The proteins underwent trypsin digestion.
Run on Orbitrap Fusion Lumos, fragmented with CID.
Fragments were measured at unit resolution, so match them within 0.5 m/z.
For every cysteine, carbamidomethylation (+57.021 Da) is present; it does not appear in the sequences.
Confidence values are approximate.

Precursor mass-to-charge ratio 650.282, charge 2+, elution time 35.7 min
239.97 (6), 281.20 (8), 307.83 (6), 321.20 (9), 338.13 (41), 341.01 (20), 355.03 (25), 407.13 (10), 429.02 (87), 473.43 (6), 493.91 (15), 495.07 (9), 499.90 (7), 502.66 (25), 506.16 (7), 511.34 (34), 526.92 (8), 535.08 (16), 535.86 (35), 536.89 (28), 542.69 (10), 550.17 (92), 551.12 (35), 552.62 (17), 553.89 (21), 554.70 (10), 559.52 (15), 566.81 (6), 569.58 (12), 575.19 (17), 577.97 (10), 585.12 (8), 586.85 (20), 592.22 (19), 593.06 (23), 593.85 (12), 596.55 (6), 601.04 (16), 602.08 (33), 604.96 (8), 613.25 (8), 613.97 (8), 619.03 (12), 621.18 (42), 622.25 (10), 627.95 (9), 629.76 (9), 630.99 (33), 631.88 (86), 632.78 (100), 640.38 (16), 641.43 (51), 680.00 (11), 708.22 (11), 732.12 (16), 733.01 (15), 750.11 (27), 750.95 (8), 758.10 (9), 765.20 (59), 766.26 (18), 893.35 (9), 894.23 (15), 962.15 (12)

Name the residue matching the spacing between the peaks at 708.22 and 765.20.
Observed difference: 56.98. Matching residue: glycine (G). Residue mass: 57.02.

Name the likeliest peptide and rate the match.
#1 YDQQGSAPDYR, probability 99%

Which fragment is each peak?
338.13 (y2), 407.13 (b3), 511.34 (y9 2+), 535.08 (b4), 550.17 (y4), 551.12 (y4 isotope), 575.19 (b5-NH3), 592.22 (b5), 621.18 (y5), 622.25 (y5 isotope), 641.43 (parent-H2O 2+), 708.22 (y6), 732.12 (b7-H2O), 750.11 (b7), 750.95 (b7 isotope), 765.20 (y7), 766.26 (y7 isotope), 893.35 (y8), 962.15 (b9)

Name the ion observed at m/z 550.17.
It is y4 at m/z 550.17: the last 4 residues (PDYR), charge 1+.

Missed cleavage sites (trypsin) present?
No missed cleavages.

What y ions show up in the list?
y2, y4, y5, y6, y7, y8 and y9.

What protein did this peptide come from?
Aromatic-L-amino-acid decarboxylase (A0A220K8N1), residues 335 to 345 (not unique: other genes encoding it, 1).